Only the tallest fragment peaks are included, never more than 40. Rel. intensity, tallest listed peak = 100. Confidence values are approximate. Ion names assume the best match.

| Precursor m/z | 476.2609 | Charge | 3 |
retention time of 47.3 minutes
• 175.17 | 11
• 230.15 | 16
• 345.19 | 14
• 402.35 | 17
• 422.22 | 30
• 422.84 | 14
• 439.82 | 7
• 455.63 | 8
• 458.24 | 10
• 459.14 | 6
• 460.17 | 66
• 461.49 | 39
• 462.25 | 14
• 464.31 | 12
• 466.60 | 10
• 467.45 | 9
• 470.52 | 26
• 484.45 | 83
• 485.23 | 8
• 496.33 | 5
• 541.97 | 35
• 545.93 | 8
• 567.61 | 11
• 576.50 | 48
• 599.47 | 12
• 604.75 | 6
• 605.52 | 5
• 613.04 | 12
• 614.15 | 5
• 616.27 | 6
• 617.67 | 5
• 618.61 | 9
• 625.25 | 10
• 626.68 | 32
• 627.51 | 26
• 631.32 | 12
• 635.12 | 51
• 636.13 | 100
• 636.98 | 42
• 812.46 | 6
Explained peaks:
ion	m/z
y1	175.17
y5²⁺	455.63
y6²⁺	484.45
y7²⁺	541.97
b1	345.19
b2	460.17
b4	631.32
b6²⁺	576.50
b7²⁺	626.68
y3-NH3	616.27
precursor-H2O³⁺	470.52
Interpretation: [+229.1629]-DDGNYK[+229.1629]TR 0.99
Molecular formula: C55[13C]8H101N15[15N]2O20; Theoretical neutral mass: 1425.7618 Da; Mass error: -0.6 ppm; Matched intensity: 40%; Cleavages seen: 6 of 7; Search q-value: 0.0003; Protein: Green fluorescent protein (GFP, P42212); Taxon: Aequorea victoria; Measured neutral mass: 1425.761 Da; Residues the ladder does not order: Y5-K6

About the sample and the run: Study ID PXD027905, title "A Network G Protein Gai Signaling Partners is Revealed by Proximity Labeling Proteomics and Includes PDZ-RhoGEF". The biological source of the sample is Homo sapiens. The peptides result from digestion with trypsin. Fragmentation was carried out by CID, with Orbitrap Fusion as the instrument. MS2 resolution: low (0.5 m/z tolerance).